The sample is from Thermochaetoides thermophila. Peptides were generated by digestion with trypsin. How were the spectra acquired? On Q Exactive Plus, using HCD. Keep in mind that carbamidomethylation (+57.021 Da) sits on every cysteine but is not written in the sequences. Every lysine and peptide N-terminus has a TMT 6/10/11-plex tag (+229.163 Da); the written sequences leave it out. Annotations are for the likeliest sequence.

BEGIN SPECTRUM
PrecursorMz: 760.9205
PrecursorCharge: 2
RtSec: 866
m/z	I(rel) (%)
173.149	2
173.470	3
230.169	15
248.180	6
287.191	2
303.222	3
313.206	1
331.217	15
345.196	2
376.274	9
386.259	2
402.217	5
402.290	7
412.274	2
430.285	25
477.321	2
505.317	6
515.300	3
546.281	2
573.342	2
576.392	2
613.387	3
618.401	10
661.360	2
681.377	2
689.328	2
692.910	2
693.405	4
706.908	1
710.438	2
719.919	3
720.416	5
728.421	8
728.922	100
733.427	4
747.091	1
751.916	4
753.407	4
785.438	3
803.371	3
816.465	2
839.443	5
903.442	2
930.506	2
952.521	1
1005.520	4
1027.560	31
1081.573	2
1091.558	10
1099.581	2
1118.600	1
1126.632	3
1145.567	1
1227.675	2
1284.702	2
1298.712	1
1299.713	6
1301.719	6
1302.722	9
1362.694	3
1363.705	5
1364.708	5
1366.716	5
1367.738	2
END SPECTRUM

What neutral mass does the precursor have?
Applying (m/z − 1.00728) × 2 yields 1519.826 Da.

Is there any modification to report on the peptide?
Yes, it bears oxidation on M5.

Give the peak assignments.
prec-CH4SO++ at 728.922, y7-CH4SO at 1027.560, b2 at 430.285, cleaved tag at 230.169, b1 at 331.217, y3 at 618.401, y7 at 1091.558, y1 at 376.274, a2 at 402.290, y2 at 505.317, b6-CH4SO at 839.443, prec-H2O++ at 751.916, y4 at 733.427, y8-CH4SO at 1126.632, a1 at 303.222, b2-H2O at 412.274, y5-CH4SO at 816.465, b6 at 903.442, y7++ at 546.281, b8-CH4SO at 1081.573, y6-CH4SO at 930.506, b8 at 1145.567, b7-CH4SO at 952.521

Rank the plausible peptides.
1) TVPNM(ox)DIEK, probability 0.99

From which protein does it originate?
Glutamate carboxypeptidase-like protein (CTHT_0040340, G0S9Y6, Chaetomium thermophilum), residues 428 to 436.

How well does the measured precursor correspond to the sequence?
Error -3.8 ppm vs. calculated m/z 760.9234.

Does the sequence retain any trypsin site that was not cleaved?
There are none.